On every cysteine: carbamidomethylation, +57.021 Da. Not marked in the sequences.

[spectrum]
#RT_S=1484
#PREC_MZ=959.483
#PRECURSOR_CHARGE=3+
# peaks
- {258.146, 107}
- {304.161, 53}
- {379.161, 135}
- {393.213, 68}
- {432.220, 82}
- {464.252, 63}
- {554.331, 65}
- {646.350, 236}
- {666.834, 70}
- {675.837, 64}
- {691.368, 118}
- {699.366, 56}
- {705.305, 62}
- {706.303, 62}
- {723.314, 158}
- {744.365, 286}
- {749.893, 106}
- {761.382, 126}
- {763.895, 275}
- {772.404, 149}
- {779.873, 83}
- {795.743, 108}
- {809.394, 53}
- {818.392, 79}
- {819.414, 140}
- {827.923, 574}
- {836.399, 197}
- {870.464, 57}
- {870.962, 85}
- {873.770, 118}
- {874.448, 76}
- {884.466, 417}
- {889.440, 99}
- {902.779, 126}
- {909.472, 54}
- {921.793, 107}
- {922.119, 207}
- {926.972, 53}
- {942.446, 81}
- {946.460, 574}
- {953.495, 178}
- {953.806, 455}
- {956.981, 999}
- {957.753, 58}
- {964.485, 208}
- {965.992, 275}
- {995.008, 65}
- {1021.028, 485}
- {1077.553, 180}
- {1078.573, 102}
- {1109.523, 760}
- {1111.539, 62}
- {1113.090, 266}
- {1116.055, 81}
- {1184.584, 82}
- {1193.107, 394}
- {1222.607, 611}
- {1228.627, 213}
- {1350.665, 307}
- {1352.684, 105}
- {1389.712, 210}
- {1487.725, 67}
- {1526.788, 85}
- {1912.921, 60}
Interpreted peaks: 258.15 (b3); 304.16 (y2); 379.16 (int GSYA); 432.22 (y3); 646.35 (y5); 666.83 (y11-H2O++); 675.84 (y11++); 705.31 (b7-H2O); 723.31 (b7); 744.37 (y12++); 761.38 (y6); 763.90 (b15++); 818.39 (b8-H2O); 819.41 (b16-NH3++); 827.92 (b16++); 836.40 (b8); 873.77 (y23+++); 884.47 (b17++); 889.44 (y7); 902.78 (y24+++); 921.79 (y25+++); 922.12 (y25+++ 13C); 946.46 (y8); 953.81 (precursor-NH3+++); 956.98 (y17++); 964.49 (b9); 965.99 (b18++); 1021.03 (y18++); 1109.52 (y9); 1113.09 (y20++); 1116.06 (b21++); 1184.58 (y21-NH3++); 1193.11 (y21++); 1222.61 (y10); 1228.63 (y22++); 1350.67 (y11); 1389.71 (b14); 1487.73 (y12); 1526.79 (b15)
Call: LGSYACALKPGSLAHQLYGQDTIQER
Reliability: 99%
Modified residues: only the fixed ones; Elemental formula: C125H198N36O40S; Theoretical neutral mass: 2875.4287 Da; Intensity explained: 82%; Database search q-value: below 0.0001; From protein: CTP synthase (pyrG, Q1DDB7); Species: Myxococcus xanthus; Order not fixed by the main ion series: P10-A14, T22-I23, E25-R26

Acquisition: Organism(s): Myxococcus xanthus DK 1622. Conditions of this sample: strain: DK1622 background; material: cells. Digest: trypsin. Tandem mass spectra were obtained on Orbitrap Exploris 480 by means of HCD fragmentation.